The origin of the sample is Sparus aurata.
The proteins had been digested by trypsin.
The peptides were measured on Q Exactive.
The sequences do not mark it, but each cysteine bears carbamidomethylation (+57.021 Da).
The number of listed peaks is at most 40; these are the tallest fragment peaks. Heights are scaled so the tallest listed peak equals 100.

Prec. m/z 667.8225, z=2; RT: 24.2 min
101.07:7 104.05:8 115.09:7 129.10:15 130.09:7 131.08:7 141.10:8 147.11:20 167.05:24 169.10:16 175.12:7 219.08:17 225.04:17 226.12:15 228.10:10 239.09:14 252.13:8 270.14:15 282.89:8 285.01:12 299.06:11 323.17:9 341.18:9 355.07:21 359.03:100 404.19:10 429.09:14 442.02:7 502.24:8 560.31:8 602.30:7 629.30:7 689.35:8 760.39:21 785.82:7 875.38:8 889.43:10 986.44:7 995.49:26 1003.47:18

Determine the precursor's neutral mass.
Using (m/z − 1.00728) × 2, the mass is 1333.630 Da.

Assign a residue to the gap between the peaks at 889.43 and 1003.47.
Gap 114.04: asparagine (N), residue mass 114.04.

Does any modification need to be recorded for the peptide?
No.

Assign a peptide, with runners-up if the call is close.
* MSINEAEEQRK [99%]

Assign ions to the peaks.
- Imm-Q, 101.07
- Imm-M, 104.05
- y1-H2O, 129.10
- y1-NH3, 130.09
- y1, 147.11
- b2, 219.08
- y8^2+, 502.24
- y4, 560.31
- y10^2+, 602.30
- y5, 689.35
- y6, 760.39
- y7, 889.43
- y8-NH3, 986.44
- y8, 1003.47

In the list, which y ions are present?
y1, y4, y5, y6, y7, y8 and y10.